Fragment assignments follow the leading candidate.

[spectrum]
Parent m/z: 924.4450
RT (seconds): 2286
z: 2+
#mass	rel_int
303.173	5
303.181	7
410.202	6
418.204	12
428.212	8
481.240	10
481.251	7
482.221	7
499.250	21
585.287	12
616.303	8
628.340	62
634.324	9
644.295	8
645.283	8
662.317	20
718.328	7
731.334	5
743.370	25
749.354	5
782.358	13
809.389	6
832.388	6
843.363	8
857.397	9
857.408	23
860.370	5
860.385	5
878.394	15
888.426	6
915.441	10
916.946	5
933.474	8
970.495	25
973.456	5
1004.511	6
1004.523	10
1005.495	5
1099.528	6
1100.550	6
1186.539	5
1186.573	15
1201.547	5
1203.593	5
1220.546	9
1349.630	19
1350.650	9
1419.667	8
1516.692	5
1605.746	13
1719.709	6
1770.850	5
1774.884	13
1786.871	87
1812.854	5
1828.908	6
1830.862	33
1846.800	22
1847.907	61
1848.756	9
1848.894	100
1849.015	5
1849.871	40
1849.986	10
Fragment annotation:
- y2 +QR, 303.181
- y3 +D, 418.204
- y5 +PI, 628.340
- y6 +D, 743.370
- y7 +N, 857.408
- y8 +L, 970.495
- y9 +E, 1099.528
- y10 +S, 1186.573
- y11 +Y, 1349.630
- y14 +ANA, 1605.746
- b4, 428.212
- b5 +A, 499.250
- b6 +Y, 662.317
- b7 +S, 749.354
- b8 +E, 878.394
- b11 +LND, 1220.546
- y13-H2O, 1516.692
- b4-H2O, 410.202
- b5-H2O, 481.240
- b5-NH3, 482.221
- b6-H2O, 644.295
- b6-NH3, 645.283
- b7-H2O, 731.334
- b8-H2O, 860.385
- b9-H2O, 973.456
- parent-H2O++, 915.441
Plausible peptides:
1. EIANAYSELNDPIDQR (confidence 99%)
Mods: none | Chemical formula: C78H122N22O30 | Monoisotopic mass: 1846.8697 Da | Error: +3.1 ppm | Taxon: Chryseobacterium nematophagum | Neutral mass: 1846.875 Da | Order not shown by the fragments: E1-I2, A3-N4, P12-I13, Q15-R16

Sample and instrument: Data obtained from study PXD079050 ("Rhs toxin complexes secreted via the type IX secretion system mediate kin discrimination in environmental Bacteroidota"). Origin (species): Chryseobacterium nematophagum. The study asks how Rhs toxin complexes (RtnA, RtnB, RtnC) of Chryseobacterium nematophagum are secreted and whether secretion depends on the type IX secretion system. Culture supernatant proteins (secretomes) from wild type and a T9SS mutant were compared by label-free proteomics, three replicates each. Sample details: material: culture supernatant (secreted proteins); genotype: wild type; time: overnight culture; extract: TCA precipitation. The proteins had been digested by trypsin. Mass spectrometer used: timsTOF HT.